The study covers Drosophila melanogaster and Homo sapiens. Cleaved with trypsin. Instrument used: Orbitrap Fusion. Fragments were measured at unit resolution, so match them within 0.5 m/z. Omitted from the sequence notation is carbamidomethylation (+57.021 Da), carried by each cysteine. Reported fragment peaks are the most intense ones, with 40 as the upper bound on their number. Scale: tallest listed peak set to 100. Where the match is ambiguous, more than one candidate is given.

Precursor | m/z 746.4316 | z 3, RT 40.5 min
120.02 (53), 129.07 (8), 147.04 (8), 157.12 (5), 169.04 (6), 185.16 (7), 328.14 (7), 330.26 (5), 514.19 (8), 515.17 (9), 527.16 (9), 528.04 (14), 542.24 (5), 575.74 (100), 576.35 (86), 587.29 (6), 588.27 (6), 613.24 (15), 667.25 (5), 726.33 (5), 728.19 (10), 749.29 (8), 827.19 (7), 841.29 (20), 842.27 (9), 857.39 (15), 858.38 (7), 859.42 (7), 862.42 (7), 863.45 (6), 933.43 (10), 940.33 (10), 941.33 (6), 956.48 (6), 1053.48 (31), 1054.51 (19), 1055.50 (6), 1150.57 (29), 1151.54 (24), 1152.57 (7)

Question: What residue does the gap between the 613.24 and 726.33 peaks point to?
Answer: A gap of 113.09 fits leucine or isoleucine (L/I), residue mass 113.08.

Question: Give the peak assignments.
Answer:
m/z 575.74: y11^2+
m/z 120.02: immonium F
m/z 1053.48: y10
m/z 1150.57: y11
m/z 1151.54: y11 13C
m/z 841.29: b8
m/z 1054.51: y10 13C
m/z 857.39: y8
m/z 613.24: b6
m/z 940.33: b9
m/z 527.16: y10^2+
m/z 515.17: y5
m/z 842.27: b8 13C
m/z 514.19: b5
m/z 147.04: y1
m/z 129.07: y1-H2O
m/z 185.16: b2
m/z 862.42: y16^2+
m/z 858.38: y8 13C
m/z 956.48: y9
m/z 941.33: b9 13C
m/z 157.12: a2
m/z 726.33: b7

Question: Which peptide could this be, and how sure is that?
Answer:
- LAEAEVLDVFPPVTLQLLAAK (99%)

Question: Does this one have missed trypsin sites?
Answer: There are none.

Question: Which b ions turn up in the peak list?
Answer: b2, b5, b6, b7, b8 and b9.

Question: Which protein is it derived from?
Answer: Cell division control protein (cdc6, Q06K04, Drosophila melanogaster), residues 451 to 471.